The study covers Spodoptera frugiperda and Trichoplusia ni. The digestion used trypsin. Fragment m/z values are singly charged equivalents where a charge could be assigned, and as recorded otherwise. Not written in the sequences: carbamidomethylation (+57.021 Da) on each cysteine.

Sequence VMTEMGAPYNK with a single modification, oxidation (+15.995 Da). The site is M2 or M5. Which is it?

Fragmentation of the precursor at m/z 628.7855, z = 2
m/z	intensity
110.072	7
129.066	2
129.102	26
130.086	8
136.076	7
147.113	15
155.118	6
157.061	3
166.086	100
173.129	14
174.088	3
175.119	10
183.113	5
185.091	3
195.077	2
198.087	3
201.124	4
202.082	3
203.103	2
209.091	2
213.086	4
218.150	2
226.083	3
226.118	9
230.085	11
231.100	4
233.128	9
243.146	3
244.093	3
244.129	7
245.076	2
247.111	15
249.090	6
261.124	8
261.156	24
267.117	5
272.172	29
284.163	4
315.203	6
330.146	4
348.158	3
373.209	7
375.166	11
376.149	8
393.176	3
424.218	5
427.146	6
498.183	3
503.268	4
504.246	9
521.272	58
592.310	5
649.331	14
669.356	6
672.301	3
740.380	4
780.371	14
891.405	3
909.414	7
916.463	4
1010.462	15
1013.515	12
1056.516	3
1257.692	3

The residue carrying it is M2: VM(ox)TEMGAPYNK. There is a fit between b2 at 247.111, y7 at 780.371 and y9 at 1010.462 and M2, and none between b2 at 247.111, y7 at 780.371 and y9 at 1010.462 and M5.

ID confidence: confident, 99%
Assignments: 129.102 = y1-H2O, 130.086 = y1-NH3, 136.076 = imm. Y, 147.113 = y1, 183.113 = b2-CH4SO, 226.118 = GAP internal, 243.146 = y2-H2O, 244.129 = y2-NH3, 247.111 = b2, 261.156 = y2, 284.163 = b3-CH4SO, 330.146 = b3-H2O, 348.158 = b3, 375.166 = PYN internal, 424.218 = y3, 504.246 = y4-NH3, 521.272 = y4, 592.310 = y5, 649.331 = y6, 672.301 = b7-CH4SO, 780.371 = y7, 891.405 = y8-H2O, 909.414 = y8, 1010.462 = y9